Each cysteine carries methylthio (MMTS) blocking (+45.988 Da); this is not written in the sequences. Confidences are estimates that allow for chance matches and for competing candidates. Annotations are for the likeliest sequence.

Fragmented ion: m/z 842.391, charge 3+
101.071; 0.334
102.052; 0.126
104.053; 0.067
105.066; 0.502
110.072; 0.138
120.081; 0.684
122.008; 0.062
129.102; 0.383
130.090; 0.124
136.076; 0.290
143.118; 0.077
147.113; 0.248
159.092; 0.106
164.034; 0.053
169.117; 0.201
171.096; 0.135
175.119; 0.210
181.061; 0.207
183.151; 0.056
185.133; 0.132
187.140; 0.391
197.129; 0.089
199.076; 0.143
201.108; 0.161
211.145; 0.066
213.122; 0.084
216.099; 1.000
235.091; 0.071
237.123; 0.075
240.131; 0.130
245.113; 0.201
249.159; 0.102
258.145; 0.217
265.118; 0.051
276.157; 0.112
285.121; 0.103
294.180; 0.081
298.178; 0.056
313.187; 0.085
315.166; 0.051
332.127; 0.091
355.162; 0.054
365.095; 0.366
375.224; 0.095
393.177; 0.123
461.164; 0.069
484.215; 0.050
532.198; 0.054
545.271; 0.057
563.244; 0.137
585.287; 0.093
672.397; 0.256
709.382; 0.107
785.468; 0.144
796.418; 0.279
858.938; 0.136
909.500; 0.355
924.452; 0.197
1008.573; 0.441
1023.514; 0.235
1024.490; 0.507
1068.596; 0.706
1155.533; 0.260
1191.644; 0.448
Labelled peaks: y1 +K 147.113 | y2 +E 276.157 | y3 +V 375.224 | y6 +PSL 672.397 | y7 +L 785.468 | y10 +PAD 1068.596 | y15++ 858.938 | y18++ +MEA 1024.490 | y20++ +CI 1155.533 | b2 +SQ 216.099 | b3 +C 365.095 | y1-H2O 129.102 | y2-H2O 258.145 | int LPS 298.178 | int MEA 332.127 | imm. Q 101.071 | imm. M 104.053 | imm. F 120.081
Putative peptide: SQCIMEAEFDEKPADLPSLVEK
Est. probability: 0.90
Calculated mass: 2524.1535 Da | Backbone bonds with an ion: 10 of 21 | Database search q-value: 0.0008 | Source protein: Albumin (ALB, P19121) | Organism: Gallus gallus | Order not shown by the fragments: S1-Q2, M5-A7, E8-K12, P13-D15, P17-L19

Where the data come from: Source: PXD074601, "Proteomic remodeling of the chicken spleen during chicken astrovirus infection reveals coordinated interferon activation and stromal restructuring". This one is from Gallus gallus. The sample: strain: specific-pathogen-free White Leghorn; material: spleen; time: 4 days post-infection. The proteins underwent trypsin digestion. Instrument: Q Exactive.